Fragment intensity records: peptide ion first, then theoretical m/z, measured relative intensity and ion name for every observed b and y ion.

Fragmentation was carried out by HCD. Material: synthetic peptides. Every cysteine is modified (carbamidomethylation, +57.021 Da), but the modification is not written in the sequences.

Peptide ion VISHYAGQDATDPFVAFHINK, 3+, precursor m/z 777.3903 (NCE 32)
> 147.113 : 238 y1
> 213.160 : 225 b2
> 261.156 : 337 y2
> 365.206 : 75 y6^2
> 374.240 : 200 y3
> 414.740 : 75 y7^2
> 437.251 : 213 b4
> 486.233 : 538 b9^2
> 511.299 : 525 y4
> 521.751 : 88 b10^2
> 536.801 : 712 y9^2
> 594.314 : 88 y10^2
> 600.314 : 312 b5
> 629.789 : 62 b12^2
> 644.838 : 50 y11^2
> 658.367 : 413 y5
> 671.351 : 538 b6
> 678.315 : 88 b13^2
> 728.373 : 250 b7
> 729.404 : 875 y6
> 751.849 : 50 b14^2
> 828.473 : 712 y7
> 856.431 : 337 b8
> 865.928 : 88 y16^2
> 910.436 : 62 b17^2
> 971.458 : 513 b9
> 975.541 : 363 y8
> 1042.495 : 262 b10
> 1072.594 : 1000 y9
> 1143.543 : 162 b11
> 1187.621 : 238 y10
> 1258.570 : 550 b12
> 1288.668 : 137 y11

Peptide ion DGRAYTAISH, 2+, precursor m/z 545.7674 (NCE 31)
> 156.077 : 1000 y1
> 243.109 : 830 y2
> 356.193 : 90 y3
> 468.233 : 80 b9^2
> 488.254 : 400 y9^2
> 664.305 : 80 b6
> 735.342 : 380 b7
> 848.426 : 670 b8
> 935.458 : 760 b9

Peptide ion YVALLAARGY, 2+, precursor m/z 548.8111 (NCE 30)
> 263.139 : 430 b2
> 334.176 : 350 b3
> 395.204 : 30 y3
> 447.260 : 90 b4
> 466.241 : 120 y4
> 537.278 : 430 y5
> 560.344 : 20 b5
> 650.362 : 520 y6
> 763.446 : 290 y7
> 834.483 : 1000 y8
> 933.552 : 50 y9

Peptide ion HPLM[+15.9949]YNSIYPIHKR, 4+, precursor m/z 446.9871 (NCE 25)
> 175.119 : 60 y1
> 220.640 : 20 y3^2
> 235.119 : 180 b2
> 248.123 : 180 b4^2
> 277.182 : 10 y4^2
> 303.214 : 40 y2
> 325.708 : 500 y5^2
> 348.203 : 420 b3
> 386.676 : 40 b6^2
> 407.240 : 1000 y6^2
> 430.192 : 110 b7^2
> 440.273 : 160 y3
> 463.782 : 150 y7^2
> 495.238 : 580 b4
> 507.298 : 590 y8^2
> 549.961 : 20 y13^3
> 553.357 : 80 y4
> 564.320 : 150 y9^2
> 645.851 : 50 y10^2
> 650.410 : 530 y5
> 658.302 : 140 b5
> 772.345 : 40 b6
> 813.473 : 160 y6
> 859.377 : 30 b7

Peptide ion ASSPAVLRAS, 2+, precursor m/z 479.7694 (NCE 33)
> 159.076 : 80 b2
> 333.188 : 290 y3
> 343.161 : 20 b4
> 357.219 : 810 y7^2
> 391.730 : 200 b8^2
> 400.735 : 80 y8^2
> 444.251 : 20 y9^2
> 446.272 : 760 y4
> 545.341 : 1000 y5
> 616.378 : 760 y6
> 713.430 : 900 y7
> 800.462 : 230 y8
> 887.495 : 50 y9

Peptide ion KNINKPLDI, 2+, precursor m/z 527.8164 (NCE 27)
> 243.145 : 276 b2
> 247.129 : 316 y2
> 356.229 : 245 b3
> 404.756 : 224 b7^2
> 457.266 : 602 y4
> 462.269 : 1000 b8^2
> 470.272 : 143 b4
> 585.361 : 163 y5
> 598.367 : 378 b5
> 695.420 : 41 b6
> 699.404 : 347 y6
> 808.504 : 255 b7
> 812.488 : 449 y7
> 923.531 : 82 b8
> 926.531 : 939 y8

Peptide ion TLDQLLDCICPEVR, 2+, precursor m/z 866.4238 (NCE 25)
> 175.119 : 150 y1
> 215.139 : 180 b2
> 274.187 : 50 y2
> 330.166 : 90 b3
> 458.225 : 210 b4
> 500.283 : 810 y4
> 571.309 : 300 b5
> 581.273 : 20 y9^2
> 660.313 : 640 y5
> 684.393 : 130 b6
> 701.844 : 120 y11^2
> 773.397 : 210 y6
> 799.420 : 110 b7
> 933.428 : 360 y7
> 959.450 : 70 b8
> 1048.455 : 1000 y8
> 1072.534 : 90 b9
> 1161.539 : 930 y9
> 1232.565 : 110 b10
> 1274.623 : 300 y10
> 1402.682 : 30 y11
> 1517.709 : 150 y12

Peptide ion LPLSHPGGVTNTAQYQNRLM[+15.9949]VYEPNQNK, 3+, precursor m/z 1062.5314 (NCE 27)
> 211.144 : 95 b2
> 261.156 : 95 y2
> 548.319 : 476 b5
> 600.310 : 524 y5
> 729.353 : 95 y6
> 892.416 : 48 y7
> 1098.055 : 95 b20^2
> 1147.589 : 95 b21^2
> 1164.556 : 48 y19^2
> 1229.121 : 95 b22^2
> 1271.111 : 95 y22^2
> 1293.642 : 381 b23^2
> 1319.638 : 1000 y23^2
> 1521.748 : 48 y12

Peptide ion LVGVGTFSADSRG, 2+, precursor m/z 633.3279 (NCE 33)
> 213.160 : 410 b2
> 270.181 : 460 b3
> 319.172 : 500 y3
> 369.250 : 20 b4
> 370.172 : 20 y7^2
> 434.199 : 60 y4
> 505.237 : 100 y5
> 592.269 : 290 y6
> 739.337 : 290 y7
> 840.385 : 190 y8
> 897.406 : 1000 y9
> 996.474 : 120 y10
> 1053.496 : 880 y11
> 1152.564 : 40 y12

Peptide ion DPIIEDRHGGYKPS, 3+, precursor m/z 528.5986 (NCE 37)
> 203.103 : 1000 y2
> 213.087 : 270 b2
> 326.171 : 130 b3
> 331.198 : 40 y3
> 451.236 : 40 y8^2
> 508.749 : 40 y9^2
> 568.298 : 20 b5
> 573.270 : 100 y10^2
> 608.304 : 10 y6
> 629.812 : 170 y11^2
> 686.354 : 60 y12^2
> 1145.533 : 10 y10

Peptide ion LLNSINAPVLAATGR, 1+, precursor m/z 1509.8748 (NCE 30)
> 175.119 : 444 y1
> 232.140 : 206 y2
> 333.188 : 254 y3
> 404.225 : 349 y4
> 475.262 : 444 y5
> 588.346 : 365 y6
> 726.414 : 683 b7
> 784.468 : 857 y8
> 855.505 : 1000 y9
> 922.536 : 476 b9
> 969.548 : 333 y10
> 1035.620 : 381 b10
> 1082.632 : 270 y11
> 1106.657 : 413 b11
> 1169.664 : 397 y12
> 1177.694 : 254 b12
> 1283.707 : 349 y13
> 1335.763 : 222 b14

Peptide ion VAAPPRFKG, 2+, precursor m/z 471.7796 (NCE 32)
> 171.113 : 650 b2
> 204.134 : 20 y2
> 242.150 : 120 b3
> 302.682 : 20 y5^2
> 351.203 : 710 y3
> 386.727 : 220 y7^2
> 422.245 : 50 y8^2
> 507.304 : 20 y4
> 604.357 : 480 y5
> 701.409 : 1000 y6
> 772.446 : 550 y7
> 843.484 : 340 y8